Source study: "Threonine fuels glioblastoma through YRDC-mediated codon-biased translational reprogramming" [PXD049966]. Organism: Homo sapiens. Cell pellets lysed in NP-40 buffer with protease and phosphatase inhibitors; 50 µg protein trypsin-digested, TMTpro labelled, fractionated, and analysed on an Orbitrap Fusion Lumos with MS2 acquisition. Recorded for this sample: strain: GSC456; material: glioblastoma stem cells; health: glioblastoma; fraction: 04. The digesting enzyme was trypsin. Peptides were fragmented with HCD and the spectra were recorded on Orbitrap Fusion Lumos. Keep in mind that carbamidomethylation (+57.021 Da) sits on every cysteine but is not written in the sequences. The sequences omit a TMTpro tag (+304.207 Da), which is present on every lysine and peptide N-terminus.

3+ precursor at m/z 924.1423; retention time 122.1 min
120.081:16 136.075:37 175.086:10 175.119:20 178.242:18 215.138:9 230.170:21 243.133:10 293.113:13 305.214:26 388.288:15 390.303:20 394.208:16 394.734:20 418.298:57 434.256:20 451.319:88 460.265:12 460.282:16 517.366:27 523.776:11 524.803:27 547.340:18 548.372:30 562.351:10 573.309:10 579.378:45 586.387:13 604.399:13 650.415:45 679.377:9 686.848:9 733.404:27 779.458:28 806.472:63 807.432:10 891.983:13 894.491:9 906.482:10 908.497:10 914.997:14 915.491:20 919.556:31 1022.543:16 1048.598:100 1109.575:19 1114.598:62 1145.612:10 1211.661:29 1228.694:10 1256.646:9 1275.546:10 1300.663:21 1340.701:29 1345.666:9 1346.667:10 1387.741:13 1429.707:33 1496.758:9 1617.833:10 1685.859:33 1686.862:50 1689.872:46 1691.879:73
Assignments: y1 (451.32); y2 (579.38); y3 (650.42); y4 (779.46); y5 (908.50); y6 (1022.54); y7 (1109.58); y8 (1256.65); b1 (418.30); b2 (517.37); b3 (604.40); b4 (806.47); b5 (919.56); b6 (1048.60); b7 (1211.66); b8 (1340.70); y2-17 (562.35); b3-18 (586.39); b10-18 (1496.76); a1 (390.30); int LE-28 (215.14); int LE (243.13); int EY (293.11); F immonium (120.08); Y immonium (136.08); whole tag (305.21)
Proposed peptides:
* IVSW(+15.99)LEYESSFSNEEAQK, probable, 90%
Theoretical neutral mass: 2769.3994 Da | Error: +2.0 ppm | Matched intensity: 50% | Order taken from the database: none